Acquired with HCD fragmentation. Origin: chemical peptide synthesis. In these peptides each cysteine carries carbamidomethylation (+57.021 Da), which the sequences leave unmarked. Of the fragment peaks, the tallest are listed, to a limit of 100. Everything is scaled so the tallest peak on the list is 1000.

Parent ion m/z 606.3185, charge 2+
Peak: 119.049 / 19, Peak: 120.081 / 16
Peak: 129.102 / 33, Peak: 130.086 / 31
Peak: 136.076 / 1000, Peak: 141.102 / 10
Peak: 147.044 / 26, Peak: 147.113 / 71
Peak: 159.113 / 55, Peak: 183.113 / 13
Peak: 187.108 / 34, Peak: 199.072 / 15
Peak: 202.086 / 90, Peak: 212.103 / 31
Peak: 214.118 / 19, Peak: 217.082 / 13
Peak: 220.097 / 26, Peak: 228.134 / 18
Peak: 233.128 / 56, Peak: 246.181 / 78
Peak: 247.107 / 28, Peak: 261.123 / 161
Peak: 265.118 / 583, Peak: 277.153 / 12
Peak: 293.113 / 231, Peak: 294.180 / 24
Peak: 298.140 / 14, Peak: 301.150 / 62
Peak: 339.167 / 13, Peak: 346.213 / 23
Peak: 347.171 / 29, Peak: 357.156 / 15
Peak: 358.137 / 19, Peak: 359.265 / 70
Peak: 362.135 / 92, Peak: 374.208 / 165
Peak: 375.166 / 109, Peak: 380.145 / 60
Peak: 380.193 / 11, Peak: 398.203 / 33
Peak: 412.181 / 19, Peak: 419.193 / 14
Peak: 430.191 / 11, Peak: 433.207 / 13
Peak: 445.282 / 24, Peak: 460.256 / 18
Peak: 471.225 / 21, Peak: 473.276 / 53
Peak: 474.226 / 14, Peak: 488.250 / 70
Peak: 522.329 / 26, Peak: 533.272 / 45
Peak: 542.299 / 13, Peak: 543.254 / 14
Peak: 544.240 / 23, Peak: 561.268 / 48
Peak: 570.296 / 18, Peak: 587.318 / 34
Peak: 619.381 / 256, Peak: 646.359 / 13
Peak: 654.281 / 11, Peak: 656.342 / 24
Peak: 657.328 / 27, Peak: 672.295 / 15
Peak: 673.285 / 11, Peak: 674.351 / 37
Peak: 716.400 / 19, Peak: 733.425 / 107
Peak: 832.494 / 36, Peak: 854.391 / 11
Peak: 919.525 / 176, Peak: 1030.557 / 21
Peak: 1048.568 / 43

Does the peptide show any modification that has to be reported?
No, none.

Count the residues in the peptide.
10 amino acid residues.

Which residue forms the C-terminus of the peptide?
The residue is lysine (K).

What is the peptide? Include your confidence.
YESVNPYIVK, very high, 99%

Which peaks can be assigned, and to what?
y1 (147.113), y2 (246.181), y3 (359.265), y4 (522.329), y5 (619.381), y6 (733.425), y7 (832.494), y8 (919.525), y9 (1048.568), b2 (293.113), b3 (380.145), y1-H2O (129.102), y1-NH3 (130.086), y6-NH3 (716.400), y9-H2O (1030.557), b3-H2O (362.135), b6-H2O (672.295), b6-NH3 (673.285), a2 (265.118), int. SV-CO (159.113), int. SV (187.108), int. ES-H2O (199.072), int. NP (212.103), int. VN (214.118), int. ES (217.082), int. PY-CO (233.128), int. PY (261.123), int. YI (277.153), int. SVN (301.150), int. PYI (374.208), int. NPY (375.166), int. SVNP (398.203), int. ESVN (430.191), int. PYIV (473.276), int. NPYI (488.250), immonium Y (136.076)

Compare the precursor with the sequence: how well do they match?
The calculated m/z equals 606.3190; accordingly, the error equals -0.8 ppm.

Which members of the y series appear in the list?
y1, y2, y3, y4, y5, y6, y7, y8 and y9.